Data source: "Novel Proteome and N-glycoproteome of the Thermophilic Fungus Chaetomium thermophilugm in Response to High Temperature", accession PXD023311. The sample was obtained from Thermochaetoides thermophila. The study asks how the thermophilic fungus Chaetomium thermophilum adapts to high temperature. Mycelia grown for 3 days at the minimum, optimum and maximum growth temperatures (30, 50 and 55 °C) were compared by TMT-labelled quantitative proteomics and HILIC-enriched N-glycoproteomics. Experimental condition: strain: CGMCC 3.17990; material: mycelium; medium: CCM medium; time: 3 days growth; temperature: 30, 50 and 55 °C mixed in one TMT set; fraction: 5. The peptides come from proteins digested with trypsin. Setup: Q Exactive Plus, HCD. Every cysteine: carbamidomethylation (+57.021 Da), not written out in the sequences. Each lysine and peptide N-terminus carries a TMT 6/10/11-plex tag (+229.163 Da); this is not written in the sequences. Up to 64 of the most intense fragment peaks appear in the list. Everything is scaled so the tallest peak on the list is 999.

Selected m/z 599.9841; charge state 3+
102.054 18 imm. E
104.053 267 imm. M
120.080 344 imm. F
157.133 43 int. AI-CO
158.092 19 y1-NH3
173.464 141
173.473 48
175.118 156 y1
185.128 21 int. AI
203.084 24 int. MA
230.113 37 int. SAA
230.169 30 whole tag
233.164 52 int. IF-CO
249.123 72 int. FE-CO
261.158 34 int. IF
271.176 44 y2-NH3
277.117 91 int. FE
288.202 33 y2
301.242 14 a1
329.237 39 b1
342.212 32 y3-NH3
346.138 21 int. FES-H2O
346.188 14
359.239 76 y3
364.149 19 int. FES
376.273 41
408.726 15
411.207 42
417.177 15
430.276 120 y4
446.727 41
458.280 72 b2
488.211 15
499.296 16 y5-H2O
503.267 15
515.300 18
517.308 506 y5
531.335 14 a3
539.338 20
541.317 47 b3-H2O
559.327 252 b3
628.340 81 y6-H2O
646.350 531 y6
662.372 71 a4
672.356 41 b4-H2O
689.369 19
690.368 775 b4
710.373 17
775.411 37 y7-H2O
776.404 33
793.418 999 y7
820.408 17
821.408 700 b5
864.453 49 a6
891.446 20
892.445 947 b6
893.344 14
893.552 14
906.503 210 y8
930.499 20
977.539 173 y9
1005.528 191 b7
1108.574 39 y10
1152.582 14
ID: VETMMAIFESAALR
How sure: 0.99
Alternative assignments: n/a
Modified residues: only the fixed ones
Molecular formula: C76[13C]4H133N18[15N]O23S2
Error: -3.5 ppm
Source protein: Putative F-box protein (CTHT_0061580, G0SFC7)
Location: 290-303
Precursor neutral mass: 1796.930 Da
Order taken from the database: none